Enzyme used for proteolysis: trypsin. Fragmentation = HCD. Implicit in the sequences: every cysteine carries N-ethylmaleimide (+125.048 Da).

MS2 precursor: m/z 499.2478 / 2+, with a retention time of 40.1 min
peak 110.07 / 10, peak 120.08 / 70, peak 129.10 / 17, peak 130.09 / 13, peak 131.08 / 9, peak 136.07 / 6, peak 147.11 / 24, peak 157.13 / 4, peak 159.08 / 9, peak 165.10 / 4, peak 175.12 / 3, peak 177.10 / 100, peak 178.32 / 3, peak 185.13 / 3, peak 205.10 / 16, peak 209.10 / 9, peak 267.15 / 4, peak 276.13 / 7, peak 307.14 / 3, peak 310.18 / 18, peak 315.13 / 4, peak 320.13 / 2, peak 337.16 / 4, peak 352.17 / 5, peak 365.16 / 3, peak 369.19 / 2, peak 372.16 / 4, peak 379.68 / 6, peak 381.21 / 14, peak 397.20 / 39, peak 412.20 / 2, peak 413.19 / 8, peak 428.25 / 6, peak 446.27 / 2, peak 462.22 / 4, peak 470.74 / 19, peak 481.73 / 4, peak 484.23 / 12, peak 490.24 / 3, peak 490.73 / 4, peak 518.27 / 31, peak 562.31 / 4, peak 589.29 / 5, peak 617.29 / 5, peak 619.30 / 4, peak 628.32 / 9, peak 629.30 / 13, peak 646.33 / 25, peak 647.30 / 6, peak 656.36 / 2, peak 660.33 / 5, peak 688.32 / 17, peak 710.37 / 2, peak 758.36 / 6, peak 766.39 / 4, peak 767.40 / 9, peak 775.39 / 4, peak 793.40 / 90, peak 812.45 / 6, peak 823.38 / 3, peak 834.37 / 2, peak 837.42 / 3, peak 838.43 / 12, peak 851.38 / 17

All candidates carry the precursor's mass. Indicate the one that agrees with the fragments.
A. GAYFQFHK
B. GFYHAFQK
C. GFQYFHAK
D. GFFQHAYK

Answer: D
b and y ions that find a matching peak: 3 for A, 6 for B, 6 for C and 13 for D.

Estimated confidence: high, 99%
Assignments: 147.11 y_1; 310.18 y_2; 381.21 y_3; 518.27 y_4; 646.33 y_5; 793.40 y_6; 397.20 y_6++; 470.74 y_7++; 205.10 b_2; 352.17 b_3; 617.29 b_5; 688.32 b_6; 851.38 b_7; 129.10 y_1-H2O; 130.09 y_1-NH3; 629.30 y_5-NH3; 177.10 a_2; 589.29 a_5; 660.33 a_6; 823.38 a_7; 490.24 p-H2O++; 490.73 p-NH3++; 209.10 internal HA; 276.13 internal FQ; 337.16 internal QHA; 372.16 internal HAY; 413.19 internal FQH; 484.23 internal FQHA; 110.07 immonium H; 120.08 immonium F; 136.07 immonium Y